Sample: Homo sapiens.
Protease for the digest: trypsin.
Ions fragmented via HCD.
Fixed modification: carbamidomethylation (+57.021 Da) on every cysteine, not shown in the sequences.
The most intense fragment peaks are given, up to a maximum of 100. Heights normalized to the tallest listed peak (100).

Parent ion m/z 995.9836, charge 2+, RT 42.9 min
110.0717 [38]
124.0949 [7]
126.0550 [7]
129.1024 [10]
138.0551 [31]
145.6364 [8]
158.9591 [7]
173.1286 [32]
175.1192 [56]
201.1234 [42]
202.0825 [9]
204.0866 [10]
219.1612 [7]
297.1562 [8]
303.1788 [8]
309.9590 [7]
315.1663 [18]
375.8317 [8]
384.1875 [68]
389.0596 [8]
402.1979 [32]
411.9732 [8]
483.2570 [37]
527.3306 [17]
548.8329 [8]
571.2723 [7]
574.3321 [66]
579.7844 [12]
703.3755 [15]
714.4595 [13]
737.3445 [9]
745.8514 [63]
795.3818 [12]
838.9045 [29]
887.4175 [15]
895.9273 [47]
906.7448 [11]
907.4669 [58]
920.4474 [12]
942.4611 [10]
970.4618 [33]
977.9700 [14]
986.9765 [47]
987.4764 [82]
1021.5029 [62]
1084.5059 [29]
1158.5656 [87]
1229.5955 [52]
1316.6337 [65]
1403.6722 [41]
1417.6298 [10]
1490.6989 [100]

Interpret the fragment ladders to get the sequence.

From precursor m/z 995.9836 and charge 2+, the neutral mass comes to 1989.953 Da.

y fragments, read from the C-terminus, starting with one water and one proton (19.018):
y1 175.1192: +156.1014 = R
y2 303.1788: +128.0596 = Q
y(n) 574.3321: +271.1533 = residues not identified by this step
y(n) 703.3755: +129.0434 = E
y(n) 907.4669: +204.0914 = tentatively F + G, order unknown
y(n) 1021.5029: +114.0360 = N
y(n) 1158.5656: +137.0627 = H
y(n) 1229.5955: +71.0299 = A
y(n) 1316.6337: +87.0382 = S
y(n) 1403.6722: +87.0385 = S
y(n) 1490.6989: +87.0267 = S
Last y ion to whole peptide (MH+): 500.26 = residues not identified by this step

b-ion ladder, read starting at the N-terminus, from a single proton (1.007):
b2 201.1234: +200.1161 = tentatively L/I + S, or T + V, order unknown
b3 315.1663: +114.0429 = N
b4 402.1979: +87.0316 = S
b(n) 970.4618: +568.2639 = residues not identified by this step
b(n) 1084.5059: +114.0441 = N
b(n) 1417.6298: +333.1239 = tentatively M(+15.99) + W, order unknown

The complement of y 1490.6989 lies 99.07 from b 402.1979: V

These singly charged ions give only part of the sequence: [200.1161 Da]NSVSSSAHN[204.0914 Da]E[271.1533 Da]QR.

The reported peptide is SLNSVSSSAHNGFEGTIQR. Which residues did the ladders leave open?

SL accounts for the 200.1161 gap (calc. 200.116).
GF accounts for the 204.0914 gap (calc. 204.090).
GTI accounts for the 271.1533 gap (calc. 271.153).
Whole peptide: calculated 1989.950 Da, measured 1989.953.

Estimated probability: 0.99
Ions assigned: y1+ (175.1192), y2+ (303.1788), y5+ (574.3321), y6+ (703.3755), y8+ (907.4669), y9+ (1021.5029), y10+ (1158.5656), y10++ (579.7844), y11+ (1229.5955), y12+ (1316.6337), y13+ (1403.6722), y14+ (1490.6989), y14++ (745.8514), y15++ (795.3818), y16++ (838.9045), y17++ (895.9273), b2+ (201.1234), b3+ (315.1663), b4+ (402.1979), b10+ (970.4618), b11+ (1084.5059), b12++ (571.2723), b14+ (1417.6298), y14-NH3++ (737.3445), y17-NH3++ (887.4175), b3-H2O+ (297.1562), b4-H2O+ (384.1875), b5-H2O+ (483.2570), a2+ (173.1286), a10+ (942.4611), parent-H2O++ (986.9765), parent-NH3++ (987.4764), internal NS (202.0825), H immonium (110.0717)